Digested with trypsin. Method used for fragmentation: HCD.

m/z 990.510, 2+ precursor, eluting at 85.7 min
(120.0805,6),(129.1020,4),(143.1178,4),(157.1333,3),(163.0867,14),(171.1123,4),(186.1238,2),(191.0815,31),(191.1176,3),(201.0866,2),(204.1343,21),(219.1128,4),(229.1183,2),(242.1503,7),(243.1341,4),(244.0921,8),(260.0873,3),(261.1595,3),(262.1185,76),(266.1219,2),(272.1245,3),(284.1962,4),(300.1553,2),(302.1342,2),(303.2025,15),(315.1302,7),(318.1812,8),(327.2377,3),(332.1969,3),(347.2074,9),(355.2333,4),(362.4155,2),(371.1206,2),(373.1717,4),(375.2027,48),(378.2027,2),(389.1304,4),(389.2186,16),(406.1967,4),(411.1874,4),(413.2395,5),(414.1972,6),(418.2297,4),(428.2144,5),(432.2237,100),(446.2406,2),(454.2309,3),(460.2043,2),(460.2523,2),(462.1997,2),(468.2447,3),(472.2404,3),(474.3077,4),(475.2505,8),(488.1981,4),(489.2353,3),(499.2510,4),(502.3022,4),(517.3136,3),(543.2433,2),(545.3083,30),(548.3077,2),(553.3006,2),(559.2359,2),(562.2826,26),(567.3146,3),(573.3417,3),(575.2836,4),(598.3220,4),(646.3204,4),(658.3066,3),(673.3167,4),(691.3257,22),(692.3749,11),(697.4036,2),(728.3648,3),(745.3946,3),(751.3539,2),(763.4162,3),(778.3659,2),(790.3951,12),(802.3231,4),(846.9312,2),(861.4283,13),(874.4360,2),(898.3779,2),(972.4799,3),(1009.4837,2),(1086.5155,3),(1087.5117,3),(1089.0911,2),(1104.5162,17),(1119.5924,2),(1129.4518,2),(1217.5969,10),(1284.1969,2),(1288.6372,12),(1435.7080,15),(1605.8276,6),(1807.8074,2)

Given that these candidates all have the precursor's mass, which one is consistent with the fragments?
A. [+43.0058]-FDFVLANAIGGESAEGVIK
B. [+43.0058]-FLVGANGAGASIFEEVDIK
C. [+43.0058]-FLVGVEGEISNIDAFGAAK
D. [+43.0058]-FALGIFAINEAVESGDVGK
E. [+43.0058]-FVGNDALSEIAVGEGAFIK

Best fit: D
b and y ion matches: 2 for A, 2 for B, 4 for C, 20 for D and 2 for E.

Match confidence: confident, 99%
Peak annotations: y2 (204.13), y3 (303.20), y4 (418.23), y5 (475.25), y6 (562.28), y7 (691.33), y8 (790.40), y9 (861.43), y11 (1104.52), y12 (1217.60), y13 (1288.64), y14 (1435.71), b1 (191.08), b2 (262.12), b3 (375.20), b4 (432.22), b5 (545.31), b6 (692.37), b7 (763.42), b10 (1119.59), y1-H2O (129.10), y2-H2O (186.12), y7-H2O (673.32), y11-H2O (1086.52), a1 (163.09), a3 (347.21), a5 (517.31), internal-LG-CO (143.12), internal-LG (171.11), internal-FA-CO (191.12), internal-EA (201.09), internal-FA (219.11), internal-VE (229.12), internal-ALG (242.15), internal-NE (244.09), internal-SGD (260.09), internal-IF (261.16), internal-GDV (272.12), internal-LGI (284.20), internal-EAV (300.16), internal-NEA (315.13), internal-GIF (318.18), internal-IFA (332.20), internal-ALGI (355.23), internal-VESG (373.17), internal-ESGD (389.13), internal-GIFA (389.22), internal-NEAV (414.20), internal-AINE (428.21), internal-FAIN (446.24), Imm-F (120.08), y11-H2O isotope (1087.51)